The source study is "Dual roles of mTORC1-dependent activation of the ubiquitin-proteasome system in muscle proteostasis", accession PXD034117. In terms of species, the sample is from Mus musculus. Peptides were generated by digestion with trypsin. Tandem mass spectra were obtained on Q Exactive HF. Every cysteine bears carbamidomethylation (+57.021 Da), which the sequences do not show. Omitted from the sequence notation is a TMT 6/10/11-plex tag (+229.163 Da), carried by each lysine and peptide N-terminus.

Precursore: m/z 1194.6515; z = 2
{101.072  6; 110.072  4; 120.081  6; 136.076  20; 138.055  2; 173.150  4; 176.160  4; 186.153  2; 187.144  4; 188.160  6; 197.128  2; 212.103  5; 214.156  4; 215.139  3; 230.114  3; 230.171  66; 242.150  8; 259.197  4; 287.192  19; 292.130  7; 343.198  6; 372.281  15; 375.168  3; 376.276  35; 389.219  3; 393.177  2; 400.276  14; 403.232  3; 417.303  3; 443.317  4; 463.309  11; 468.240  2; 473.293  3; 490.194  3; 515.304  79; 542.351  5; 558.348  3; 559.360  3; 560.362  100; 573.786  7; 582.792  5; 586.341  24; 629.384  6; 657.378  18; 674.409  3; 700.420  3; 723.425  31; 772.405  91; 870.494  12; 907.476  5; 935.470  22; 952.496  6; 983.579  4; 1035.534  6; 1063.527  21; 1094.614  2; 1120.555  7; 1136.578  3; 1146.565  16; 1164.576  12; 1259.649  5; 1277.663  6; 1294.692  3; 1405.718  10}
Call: GIDAADYQTIQIFYPSK
Est. probability: 0.99
Formula: C105[13C]8H172N22[15N]2O32
Calculated mass: 2387.2779 Da
Precursor error: +4.4 ppm
Share of listed intensity explained: 91%
Cleavages seen: 16 of 16
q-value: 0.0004
Protein: Prolyl endopeptidase (Prep, Q9QUR6)
Taxon: Mus musculus
Neutral mass: 2387.288 Da
Order not shown by the fragments: none
Fragment matches:
m/z 101.072: imm(Q)
m/z 120.081: imm(F)
m/z 136.076: imm(Y)
m/z 187.144: internal-TI-CO
m/z 197.128: internal-TI-H2O
m/z 212.103: internal-QT-H2O
m/z 214.156: internal-IQ-CO
m/z 215.139: internal-TI
m/z 230.114: internal-QT
m/z 230.171: intact tag
m/z 242.150: internal-IQ
m/z 259.197: a1
m/z 287.192: b1
m/z 292.130: internal-YQ
m/z 343.198: internal-QTI
m/z 372.281: a2
m/z 375.168: internal-YQT-H2O
m/z 376.276: y1
m/z 389.219: internal-QIF
m/z 393.177: internal-YQT
m/z 400.276: b2
m/z 463.309: y2
m/z 515.304: b3
m/z 542.351: y3-H2O
m/z 558.348: a4
m/z 560.362: y3
m/z 586.341: b4
m/z 629.384: a5
m/z 657.378: b5
m/z 723.425: y4
m/z 772.405: b6
m/z 870.494: y5
m/z 907.476: a7
m/z 935.470: b7
m/z 983.579: y6
m/z 1035.534: a8
m/z 1063.527: b8
m/z 1094.614: y7-NH3
m/z 1136.578: a9
m/z 1146.565: b9-H2O
m/z 1164.576: b9
m/z 1259.649: b10-H2O
m/z 1277.663: b10
m/z 1405.718: b11